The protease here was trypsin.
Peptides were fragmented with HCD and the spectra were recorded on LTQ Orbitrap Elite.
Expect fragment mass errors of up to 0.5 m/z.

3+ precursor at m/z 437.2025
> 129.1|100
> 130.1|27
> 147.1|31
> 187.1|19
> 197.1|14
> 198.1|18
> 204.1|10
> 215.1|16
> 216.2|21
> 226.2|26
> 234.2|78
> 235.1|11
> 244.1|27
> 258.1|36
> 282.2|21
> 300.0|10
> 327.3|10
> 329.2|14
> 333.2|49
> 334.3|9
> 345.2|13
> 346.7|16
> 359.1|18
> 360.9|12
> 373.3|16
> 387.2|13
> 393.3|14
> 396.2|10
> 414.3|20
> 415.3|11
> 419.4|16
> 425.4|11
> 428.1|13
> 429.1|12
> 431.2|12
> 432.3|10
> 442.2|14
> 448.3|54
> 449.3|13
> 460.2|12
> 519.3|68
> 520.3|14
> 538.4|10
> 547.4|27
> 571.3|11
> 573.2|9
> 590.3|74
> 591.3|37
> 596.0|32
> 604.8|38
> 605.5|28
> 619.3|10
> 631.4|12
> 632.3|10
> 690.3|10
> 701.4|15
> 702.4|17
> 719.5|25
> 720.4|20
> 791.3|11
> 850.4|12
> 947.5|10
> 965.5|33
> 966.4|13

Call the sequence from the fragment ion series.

Taking the precursor at m/z 437.2025 with its charge of 3+, we get a neutral mass of 1308.586 Da.

Reading the y ions from the C-terminus, with water plus a proton (19.018) as the start:
y1 147.1: +128.1 = K/Q
y2 234.2: +87.1 = S
y3 333.2: +99.0 = V
y4 448.3: +115.1 = D
y5 519.3: +71.0 = A
y6 590.3: +71.0 = A
y7 719.5: +129.2 = E
y8 850.4: +130.9 = M
y9 965.5: +115.1 = D
Intact peptide (MH+) less the final y ion: 344.1 = an unread stretch

b series, N-terminal residue first, counted from a proton (1.007):
b? 345.2: +344.2 = an unread stretch
b? 460.2: +115.0 = D
b? 791.3: +331.1 = an unread stretch

Together the steps give {344.2}DMEAADVS(K/Q), with each open stretch written as its mass.

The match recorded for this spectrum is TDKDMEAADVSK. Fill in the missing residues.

344.2 = TDK (calculated 344.170)
The peptide's calculated mass is 1308.587 Da.

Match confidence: 99%
Peak annotations:
129.1 y1-H2O
147.1 y1
216.2 y2-H2O
234.2 y2
333.2 y3
345.2 b3
360.9 b6(2+)
387.2 b7-H2O(2+)
396.2 b7(2+)
442.2 b4-H2O
448.3 y4
449.3 y4 iso1
460.2 b4
519.3 y5
520.3 y5 iso1
547.4 y10(2+)
573.2 b5-H2O or b11-H2O(2+)
590.3 y6
596.0 y11-H2O(2+)
604.8 y11(2+)
702.4 y7-NH3 or b6-H2O
719.5 y7
791.3 b7
850.4 y8
965.5 y9
966.4 y9 iso1